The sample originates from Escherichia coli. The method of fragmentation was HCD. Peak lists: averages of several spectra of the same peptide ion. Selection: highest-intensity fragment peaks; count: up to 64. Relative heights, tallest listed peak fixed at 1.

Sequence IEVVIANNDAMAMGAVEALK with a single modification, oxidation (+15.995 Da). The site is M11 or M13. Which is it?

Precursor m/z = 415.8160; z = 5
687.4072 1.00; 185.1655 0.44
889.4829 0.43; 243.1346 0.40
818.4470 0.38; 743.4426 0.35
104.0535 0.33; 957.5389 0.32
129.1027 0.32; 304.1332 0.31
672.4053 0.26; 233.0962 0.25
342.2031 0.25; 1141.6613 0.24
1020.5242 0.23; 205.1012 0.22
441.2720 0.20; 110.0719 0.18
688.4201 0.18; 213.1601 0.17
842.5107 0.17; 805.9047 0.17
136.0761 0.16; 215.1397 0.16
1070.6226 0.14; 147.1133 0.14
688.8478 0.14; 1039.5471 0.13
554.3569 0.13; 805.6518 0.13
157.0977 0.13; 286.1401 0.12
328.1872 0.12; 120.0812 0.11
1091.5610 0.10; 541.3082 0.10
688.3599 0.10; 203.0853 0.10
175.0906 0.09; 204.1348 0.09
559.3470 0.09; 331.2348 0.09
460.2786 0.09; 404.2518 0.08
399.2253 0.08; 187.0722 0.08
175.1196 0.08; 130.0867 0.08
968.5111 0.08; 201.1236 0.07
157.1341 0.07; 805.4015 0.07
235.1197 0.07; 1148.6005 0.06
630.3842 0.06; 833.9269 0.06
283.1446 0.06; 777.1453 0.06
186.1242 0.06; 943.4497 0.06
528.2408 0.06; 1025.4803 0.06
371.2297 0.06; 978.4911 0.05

The peptide is IEVVIANNDAM[Oxidation]AMGAVEALK, with the modification on M11. The signal assigned to y8 at 818.4470 and y9 at 889.4829 is compatible with M11 and not with M13.

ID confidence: high
Fragment matches:
immonium M: 104.05
y1-H2O: 129.10
y1-NH3: 130.09
y1: 147.11
a2: 215.14
b2: 243.13
internal EVV: 328.19
y3: 331.23
b3: 342.20
b4: 441.27
y4: 460.28
b5: 554.36
y5: 559.35
y6: 630.38
y7: 687.41
y7 13C: 688.42
y8: 818.45
y9: 889.48
b9: 968.51
b10: 1039.55